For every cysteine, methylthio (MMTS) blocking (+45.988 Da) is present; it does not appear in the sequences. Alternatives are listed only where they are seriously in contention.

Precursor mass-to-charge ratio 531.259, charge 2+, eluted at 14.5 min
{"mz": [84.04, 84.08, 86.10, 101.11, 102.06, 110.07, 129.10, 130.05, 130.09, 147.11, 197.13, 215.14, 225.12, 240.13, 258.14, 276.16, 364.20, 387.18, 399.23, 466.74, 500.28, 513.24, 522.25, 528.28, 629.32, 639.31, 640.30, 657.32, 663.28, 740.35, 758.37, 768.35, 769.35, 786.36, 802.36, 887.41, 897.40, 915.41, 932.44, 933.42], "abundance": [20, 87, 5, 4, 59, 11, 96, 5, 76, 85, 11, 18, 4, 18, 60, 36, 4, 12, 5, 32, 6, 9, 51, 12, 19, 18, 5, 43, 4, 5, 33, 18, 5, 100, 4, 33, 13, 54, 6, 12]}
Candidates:
#1 ELREEEEK - almost certain
Mods: none; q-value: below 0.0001; Taxon: Homo sapiens
Peak assignments:
m/z 147.11: y1
m/z 276.16: y2
m/z 663.28: y5
m/z 466.74: y7^2
m/z 399.23: b3
m/z 528.28: b4
m/z 657.32: b5
m/z 786.36: b6
m/z 915.41: b7
m/z 129.10: y1-H2O
m/z 130.09: y1-NH3
m/z 258.14: y2-H2O
m/z 387.18: y3-H2O
m/z 802.36: y6-NH3
m/z 225.12: b2-H2O
m/z 639.31: b5-H2O
m/z 640.30: b5-NH3
m/z 768.35: b6-H2O
m/z 769.35: b6-NH3
m/z 897.40: b7-H2O
m/z 102.06: a1
m/z 215.14: a2
m/z 500.28: a4
m/z 629.32: a5
m/z 758.37: a6
m/z 887.41: a7
m/z 522.25: precursor-H2O^2
m/z 84.04: imm(E-H2O)
m/z 84.08: imm(K-NH3)
m/z 86.10: imm(L/I)
m/z 101.11: imm(K)

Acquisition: Taxonomy: Homo sapiens. Conditions of this sample: strain: HEK293T; material: cells (anti-FLAG immunoprecipitate); treatment: empty vector control; time: 48 h after transfection; extract: glycine eluate, trypsin digest. Digestion: trypsin. Mass spectrometer: Q Exactive. Fragmentation method: HCD.